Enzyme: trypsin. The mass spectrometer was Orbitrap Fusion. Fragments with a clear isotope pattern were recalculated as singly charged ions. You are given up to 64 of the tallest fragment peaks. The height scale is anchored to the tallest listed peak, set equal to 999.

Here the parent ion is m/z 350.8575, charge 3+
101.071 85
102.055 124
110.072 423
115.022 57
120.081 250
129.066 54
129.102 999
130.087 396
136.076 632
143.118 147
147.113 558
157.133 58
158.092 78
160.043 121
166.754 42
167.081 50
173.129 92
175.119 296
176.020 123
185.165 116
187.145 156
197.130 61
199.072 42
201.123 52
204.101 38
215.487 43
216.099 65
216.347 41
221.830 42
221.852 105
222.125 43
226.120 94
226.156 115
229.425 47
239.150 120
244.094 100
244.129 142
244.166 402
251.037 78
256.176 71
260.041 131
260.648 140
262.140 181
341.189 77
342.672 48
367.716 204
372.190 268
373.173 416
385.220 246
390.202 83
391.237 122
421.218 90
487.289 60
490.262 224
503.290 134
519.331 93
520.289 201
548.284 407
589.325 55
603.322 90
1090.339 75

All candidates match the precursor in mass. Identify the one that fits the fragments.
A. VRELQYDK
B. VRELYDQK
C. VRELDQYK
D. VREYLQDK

Answer: D

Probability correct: 99%
Fragment ions: y1 (147.113); y2 (262.140); y3 (390.202); y4 (503.290); b2 (256.176); b3 (385.220); b4 (548.284); y1-H2O (129.102); y1-NH3 (130.087); y2-H2O (244.129); y3-H2O (372.190); y3-NH3 (373.173); b2-NH3 (239.150); b2-NH3^2+ (120.081); a4 (520.289); Q immonium (101.071); E immonium (102.055); Y immonium (136.076)